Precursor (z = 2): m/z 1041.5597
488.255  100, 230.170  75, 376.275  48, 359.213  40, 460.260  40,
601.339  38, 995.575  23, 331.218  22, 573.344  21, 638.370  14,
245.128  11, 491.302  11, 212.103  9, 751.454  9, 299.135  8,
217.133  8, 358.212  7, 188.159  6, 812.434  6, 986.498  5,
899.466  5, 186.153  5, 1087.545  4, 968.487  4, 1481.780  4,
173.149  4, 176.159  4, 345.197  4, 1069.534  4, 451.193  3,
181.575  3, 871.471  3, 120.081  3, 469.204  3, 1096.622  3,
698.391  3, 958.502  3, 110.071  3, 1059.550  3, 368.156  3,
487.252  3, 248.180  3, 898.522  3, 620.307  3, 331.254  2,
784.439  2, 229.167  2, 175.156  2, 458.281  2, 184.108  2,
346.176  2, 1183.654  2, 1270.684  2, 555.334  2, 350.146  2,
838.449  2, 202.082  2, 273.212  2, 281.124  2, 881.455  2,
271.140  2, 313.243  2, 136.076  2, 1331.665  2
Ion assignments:
- 120.081: imm(F)
- 184.108: internal PN-CO
- 202.082: internal NS
- 212.103: internal PN
- 217.133: internal PF-CO
- 230.170: intact tag
- 245.128: internal PF
- 281.124: internal PNS-H2O
- 299.135: internal PNS
- 331.218: a1
- 346.176: internal TPF
- 358.212: internal PFL
- 359.213: b1
- 376.275: y1
- 460.260: a2
- 488.255: b2
- 491.302: y2
- 573.344: a3
- 601.339: b3
- 620.307: internal PFLFD
- 638.370: y3
- 698.391: b4
- 751.454: y4
- 784.439: a5
- 812.434: b5
- 871.471: a6
- 881.455: b6-H2O
- 898.522: y5
- 899.466: b6
- 958.502: a7
- 968.487: b7-H2O
- 986.498: b7
- 995.575: y6
- 1059.550: a8
- 1069.534: b8-H2O
- 1087.545: b8
- 1096.622: y7
- 1183.654: y8
- 1270.684: y9
- 1331.665: b10
- 1481.780: y11
Leading candidate: [TMT6plex]-EELPNSSTPFLFDK[TMT6plex] (99%)
Formula: C90[13C]8H150N18[15N]2O29 | Theoretical neutral mass: 2081.1087 Da | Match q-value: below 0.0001 | From protein: Neurobeachin (Nbea, Q9EPN1) | Taxon: Mus musculus | Precursor neutral mass: 2081.105 Da

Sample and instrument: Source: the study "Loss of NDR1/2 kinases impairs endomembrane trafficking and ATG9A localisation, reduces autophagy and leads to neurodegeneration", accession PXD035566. The sample is from Mus musculus. Recorded for this sample: strain: C57BL/6J background; material: hippocampus; time: postnatal day 20; extract: total proteome (phospho-enrichment flow-through), high-pH reversed-phase fraction; tmt mix: 5 control and 5 Ndr1/2 double knockout hippocampi; fraction: high-pH fraction 4. The proteins had been digested by trypsin. Which instrument and fragmentation? Orbitrap Eclipse and HCD.